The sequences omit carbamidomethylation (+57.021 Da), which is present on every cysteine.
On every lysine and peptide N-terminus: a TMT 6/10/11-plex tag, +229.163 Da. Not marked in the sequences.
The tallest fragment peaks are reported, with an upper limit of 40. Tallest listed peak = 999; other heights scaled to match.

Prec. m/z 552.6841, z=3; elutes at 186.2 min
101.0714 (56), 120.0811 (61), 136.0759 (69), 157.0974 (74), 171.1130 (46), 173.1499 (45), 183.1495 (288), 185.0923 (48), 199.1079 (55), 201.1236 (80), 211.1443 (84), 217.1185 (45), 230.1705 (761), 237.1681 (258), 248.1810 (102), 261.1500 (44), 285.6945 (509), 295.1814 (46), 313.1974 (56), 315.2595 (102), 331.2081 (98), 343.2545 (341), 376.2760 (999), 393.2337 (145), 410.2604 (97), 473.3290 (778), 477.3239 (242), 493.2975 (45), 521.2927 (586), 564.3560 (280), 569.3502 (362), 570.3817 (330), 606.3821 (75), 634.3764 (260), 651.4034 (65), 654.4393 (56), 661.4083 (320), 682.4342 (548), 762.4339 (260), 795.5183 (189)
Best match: LPELLVTPSTK
Conf.: 99%
Modifications: only the fixed ones | Formula: C71[13C]8H136N14[15N]2O21 | Monoisotopic mass: 1655.0275 Da | Error: +1.8 ppm | Explained intensity: 48% | Cleavages seen: 8 of 10 | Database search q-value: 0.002 | Neutral mass: 1655.030 Da
Ions assigned: 230.1705 intact tag; 315.2595 a1; 331.2081 y4 2+; 343.2545 b1; 376.2760 y1; 477.3239 y2; 564.3560 y3; 569.3502 b3; 654.4393 a4; 661.4083 y4; 682.4342 b4; 795.5183 b5

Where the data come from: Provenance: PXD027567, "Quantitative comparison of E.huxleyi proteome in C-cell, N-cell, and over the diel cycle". The sample was prepared from Emiliania huxleyi. Digestion protease: trypsin. Run on Q Exactive HF, fragmented with HCD.